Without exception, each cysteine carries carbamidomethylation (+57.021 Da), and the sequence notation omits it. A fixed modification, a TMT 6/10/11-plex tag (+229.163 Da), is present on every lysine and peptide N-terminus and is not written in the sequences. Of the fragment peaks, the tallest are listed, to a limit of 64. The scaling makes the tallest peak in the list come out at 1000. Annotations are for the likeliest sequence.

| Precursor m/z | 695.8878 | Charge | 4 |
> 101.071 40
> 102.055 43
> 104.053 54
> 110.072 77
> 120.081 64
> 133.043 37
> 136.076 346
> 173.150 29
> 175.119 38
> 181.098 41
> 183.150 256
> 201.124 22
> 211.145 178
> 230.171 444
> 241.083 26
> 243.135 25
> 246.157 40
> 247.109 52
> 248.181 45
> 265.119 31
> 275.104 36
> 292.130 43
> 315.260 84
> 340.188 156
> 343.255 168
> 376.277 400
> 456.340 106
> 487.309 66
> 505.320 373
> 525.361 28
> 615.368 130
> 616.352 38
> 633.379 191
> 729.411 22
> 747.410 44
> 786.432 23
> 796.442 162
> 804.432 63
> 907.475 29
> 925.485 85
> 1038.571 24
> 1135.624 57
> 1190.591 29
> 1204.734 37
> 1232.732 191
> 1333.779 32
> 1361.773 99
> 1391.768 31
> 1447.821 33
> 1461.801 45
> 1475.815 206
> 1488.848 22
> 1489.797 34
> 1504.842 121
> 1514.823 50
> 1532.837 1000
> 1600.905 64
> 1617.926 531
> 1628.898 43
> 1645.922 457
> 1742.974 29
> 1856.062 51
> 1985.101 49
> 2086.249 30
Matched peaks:
mz,ion
101.071,imm Q
102.055,imm E
104.053,imm M
133.043,imm C(cam)
136.076,imm Y
183.150,int LP-CO
211.145,int LP
230.171,intact tag
243.135,int LE
292.130,int YQ
315.260,a1
340.188,int PLE
343.255,b1
376.277,y1
456.340,b2
487.309,y2-H2O
505.320,y2
615.368,y3-H2O
616.352,y3-NH3
633.379,y3
747.410,b4
796.442,y4
804.432,b5
907.475,y5-H2O
925.485,y5
1038.571,y6
1135.624,y7
1204.734,a7
1232.732,b7
1333.779,a8
1361.773,b8
1447.821,a9
1475.815,b9
1504.842,a10
1514.823,b10-H2O
1532.837,b10
1617.926,a11
1628.898,b11-NH3
1645.922,b11
1742.974,b12
1856.062,b13
1985.101,b14
Candidate: IICMGAKENGLPLEYQEK
ID confidence: confident
Lower-ranked matches: -
Modified residues: only the fixed ones
Calculated mass: 2779.5221 Da
Explained intensity: 89%
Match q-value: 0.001
Protein: Gamma-glutamylcyclotransferase (GGCT, O75223)
Organism: Homo sapiens
Order not fixed by the main ion series: C3-M4, A6-K7

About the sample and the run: Sample origin: Homo sapiens. The proteins underwent trypsin digestion. Data were collected on Q Exactive HF-X. The software merged each recognised isotope cluster into one peak at charge 1.